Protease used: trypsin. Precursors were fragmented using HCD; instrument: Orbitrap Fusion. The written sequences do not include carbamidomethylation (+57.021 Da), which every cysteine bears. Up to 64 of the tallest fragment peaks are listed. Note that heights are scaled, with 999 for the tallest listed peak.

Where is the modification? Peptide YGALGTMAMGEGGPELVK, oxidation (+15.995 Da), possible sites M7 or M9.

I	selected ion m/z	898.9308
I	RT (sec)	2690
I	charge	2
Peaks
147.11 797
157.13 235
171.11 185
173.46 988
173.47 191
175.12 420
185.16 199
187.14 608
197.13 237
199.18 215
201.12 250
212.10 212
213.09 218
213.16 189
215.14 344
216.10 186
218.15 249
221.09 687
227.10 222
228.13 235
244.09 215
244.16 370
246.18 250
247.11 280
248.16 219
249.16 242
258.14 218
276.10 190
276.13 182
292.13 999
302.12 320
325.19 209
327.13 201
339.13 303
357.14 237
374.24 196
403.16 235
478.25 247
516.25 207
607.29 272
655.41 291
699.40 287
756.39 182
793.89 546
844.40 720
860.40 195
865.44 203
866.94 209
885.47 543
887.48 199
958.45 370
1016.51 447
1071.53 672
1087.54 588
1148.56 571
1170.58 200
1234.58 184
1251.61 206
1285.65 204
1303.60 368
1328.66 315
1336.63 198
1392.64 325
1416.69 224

With the modification at M7, the peptide reads YGALGTM[Oxidation]AMGEGGPELVK. Placement on M7 fits y_10 at 1016.51 and y_11 at 1087.54; placement on M9 does not.

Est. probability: 99%
Assigned peaks:
147.11,y_1
212.10,int. GGP
221.09,b_2
244.09,int. GEG
246.18,y_2
292.13,b_3
699.40,y_7
885.47,y_9
1016.51,y_10
1087.54,y_11
1170.58,y_12-64
1234.58,y_12
1328.66,y_14-64
1392.64,y_14